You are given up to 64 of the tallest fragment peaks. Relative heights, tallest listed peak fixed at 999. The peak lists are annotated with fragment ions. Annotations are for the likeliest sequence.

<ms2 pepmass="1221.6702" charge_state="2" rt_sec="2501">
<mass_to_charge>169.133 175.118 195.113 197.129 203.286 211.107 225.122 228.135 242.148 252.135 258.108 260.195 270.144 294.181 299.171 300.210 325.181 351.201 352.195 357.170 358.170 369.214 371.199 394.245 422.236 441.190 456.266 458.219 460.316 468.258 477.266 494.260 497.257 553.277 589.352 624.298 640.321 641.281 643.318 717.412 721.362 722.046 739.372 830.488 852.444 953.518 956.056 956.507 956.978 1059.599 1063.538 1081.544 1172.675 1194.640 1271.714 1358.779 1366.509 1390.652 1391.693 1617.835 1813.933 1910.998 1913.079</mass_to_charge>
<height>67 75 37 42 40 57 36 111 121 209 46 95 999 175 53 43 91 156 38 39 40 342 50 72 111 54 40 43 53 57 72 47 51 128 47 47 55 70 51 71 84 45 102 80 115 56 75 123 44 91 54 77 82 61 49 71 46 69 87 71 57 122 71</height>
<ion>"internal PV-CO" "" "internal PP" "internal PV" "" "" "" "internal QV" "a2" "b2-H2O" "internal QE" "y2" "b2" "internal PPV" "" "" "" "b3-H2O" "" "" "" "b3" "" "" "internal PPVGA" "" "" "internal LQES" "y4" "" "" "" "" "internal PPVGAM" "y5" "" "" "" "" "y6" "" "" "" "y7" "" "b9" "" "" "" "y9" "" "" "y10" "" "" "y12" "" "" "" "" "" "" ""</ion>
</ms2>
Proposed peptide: (ac)-VQVYPPVGAMSVLTQLQESLLK, high, 85%; alternatively other, very low, 15%
Modifications: acetylation on the N-terminus
Chemical formula: C111H184N26O33S
Precursor mass error: +0.8 ppm
Bonds covered: 11 of 21
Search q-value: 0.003
Protein's organism: Mus musculus
Neutral mass: 2441.326 Da
Order not fixed by the main ion series: V1-Q2, Y4-A9, S11-V12, T14-Q15, S19-L20, L21-K22

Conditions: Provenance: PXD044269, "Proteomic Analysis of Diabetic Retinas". Species: Mus musculus. Enzyme: trypsin. Tandem mass spectra were obtained on LTQ Orbitrap Velos by means of HCD fragmentation.